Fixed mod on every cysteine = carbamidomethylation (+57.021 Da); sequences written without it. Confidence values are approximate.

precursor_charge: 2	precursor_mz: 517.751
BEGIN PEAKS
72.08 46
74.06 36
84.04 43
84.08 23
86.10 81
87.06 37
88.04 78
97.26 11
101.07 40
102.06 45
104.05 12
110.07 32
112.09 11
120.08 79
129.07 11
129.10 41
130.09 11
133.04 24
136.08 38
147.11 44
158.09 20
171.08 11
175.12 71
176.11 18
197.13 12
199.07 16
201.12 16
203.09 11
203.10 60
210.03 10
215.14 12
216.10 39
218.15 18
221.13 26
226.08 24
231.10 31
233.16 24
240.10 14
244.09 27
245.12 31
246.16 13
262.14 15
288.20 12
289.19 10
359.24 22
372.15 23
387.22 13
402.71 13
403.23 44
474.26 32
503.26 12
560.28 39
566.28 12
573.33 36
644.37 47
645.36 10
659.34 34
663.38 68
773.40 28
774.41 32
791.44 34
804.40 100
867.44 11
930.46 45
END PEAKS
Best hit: TECAVDAIR
How sure: secure
Alternatives: nothing close
PTMs: only the fixed ones | Chemical formula: C41H71N13O16S | Matched intensity: 42% | Bonds covered: 7 of 8 | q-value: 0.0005 | Order taken from the database: T1-E2
Fragment assignments: 72.08 is Imm-V, 74.06 is a1, 84.04 is Imm-E-H2O, 86.10 is Imm-L/I, 88.04 is Imm-D, 102.06 is Imm-E, 112.09 is Imm-R-NH3, 133.04 is Imm-C(cam), 158.09 is y1-NH3, 175.12 is y1, 203.10 is a2, 231.10 is b2, 288.20 is y2, 359.24 is y3, 402.71 is y7 2+, 474.26 is y4, 573.33 is y5, 644.37 is y6, 804.40 is y7

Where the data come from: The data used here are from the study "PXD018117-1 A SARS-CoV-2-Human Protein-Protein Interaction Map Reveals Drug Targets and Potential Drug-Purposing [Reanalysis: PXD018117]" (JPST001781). Affinity-purification mass spectrometry was used to map physical interactions between 26 SARS-CoV-2 proteins, used as baits, and human host proteins in cultured human cells, to find druggable host factors. Digestion of the proteins employed trypsin. MS instrument: Q Exactive Plus.